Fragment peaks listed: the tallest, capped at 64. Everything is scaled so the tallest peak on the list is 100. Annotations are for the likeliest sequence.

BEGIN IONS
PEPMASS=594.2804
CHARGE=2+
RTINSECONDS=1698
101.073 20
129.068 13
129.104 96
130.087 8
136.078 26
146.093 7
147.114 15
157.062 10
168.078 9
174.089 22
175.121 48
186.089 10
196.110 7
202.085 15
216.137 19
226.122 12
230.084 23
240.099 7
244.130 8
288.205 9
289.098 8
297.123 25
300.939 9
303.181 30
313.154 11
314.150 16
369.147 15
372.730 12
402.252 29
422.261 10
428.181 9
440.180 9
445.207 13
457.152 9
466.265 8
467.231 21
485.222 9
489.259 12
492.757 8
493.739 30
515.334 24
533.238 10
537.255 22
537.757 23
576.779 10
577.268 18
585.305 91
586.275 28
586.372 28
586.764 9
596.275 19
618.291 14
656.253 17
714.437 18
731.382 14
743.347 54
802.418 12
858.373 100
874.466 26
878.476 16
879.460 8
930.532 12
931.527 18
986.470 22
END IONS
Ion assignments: 175.12: y1; 467.23: y3; 596.28: y4; 743.35: y5; 858.37: y6; 986.47: y7; 493.74: y7^2; 537.26: y8^2; 202.09: b2; 445.21: b4; 485.22: y7-17^2; 313.15: b3-17; 428.18: b4-17; 174.09: a2; 136.08: immonium Y; 537.76: y8^2 13C
Putative peptide: NSKDFEYER (prob. 99%)
Modified residues: none
Chemical formula: C51H74N14O19
Backbone bonds with an ion: 7 of 8
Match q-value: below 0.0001
Precursor neutral mass: 1186.546 Da
Order taken from the database: Y7-E8

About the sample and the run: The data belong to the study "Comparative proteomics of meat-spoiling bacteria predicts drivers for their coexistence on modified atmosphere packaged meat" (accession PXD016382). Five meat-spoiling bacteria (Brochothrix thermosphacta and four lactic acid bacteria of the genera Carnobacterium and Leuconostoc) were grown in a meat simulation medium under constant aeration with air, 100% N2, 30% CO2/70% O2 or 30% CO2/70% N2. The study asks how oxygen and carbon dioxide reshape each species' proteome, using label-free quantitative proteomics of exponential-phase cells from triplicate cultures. Conditions of this sample: material: bacterial cells; medium: meat simulation medium; time: exponential growth phase. The proteins were cleaved with trypsin. These are HCD spectra acquired on Q Exactive HF-X.